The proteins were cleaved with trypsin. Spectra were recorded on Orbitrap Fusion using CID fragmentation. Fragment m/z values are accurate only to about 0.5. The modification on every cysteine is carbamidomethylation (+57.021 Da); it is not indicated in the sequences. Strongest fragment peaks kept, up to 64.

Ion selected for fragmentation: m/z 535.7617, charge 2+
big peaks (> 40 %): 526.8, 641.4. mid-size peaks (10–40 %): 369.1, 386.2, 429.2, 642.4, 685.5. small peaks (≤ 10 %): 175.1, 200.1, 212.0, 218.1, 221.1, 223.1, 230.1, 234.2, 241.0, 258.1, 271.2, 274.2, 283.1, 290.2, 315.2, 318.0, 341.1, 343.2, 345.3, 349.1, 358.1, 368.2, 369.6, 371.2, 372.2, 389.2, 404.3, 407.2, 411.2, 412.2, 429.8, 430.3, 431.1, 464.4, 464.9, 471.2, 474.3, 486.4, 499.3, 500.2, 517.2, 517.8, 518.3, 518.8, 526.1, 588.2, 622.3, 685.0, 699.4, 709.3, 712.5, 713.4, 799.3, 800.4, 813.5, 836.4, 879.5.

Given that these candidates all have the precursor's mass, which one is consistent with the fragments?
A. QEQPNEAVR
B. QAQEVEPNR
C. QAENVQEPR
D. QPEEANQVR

Option A. Matches (b and y ions) = 12 for A, 7 for B, 5 for C and 3 for D.

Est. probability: 0.99
Fragment ions: 175.1 (y1), 258.1 (b2), 274.2 (y2), 343.2 (y6^2), 345.3 (y3), 358.1 (a3), 368.2 (b3-H2O), 369.1 (b3-NH3), 386.2 (b3), 407.2 (y7^2), 526.8 (prec-H2O^2), 685.5 (y6), 709.3 (b6-NH3), 813.5 (y7), 879.5 (b8-NH3)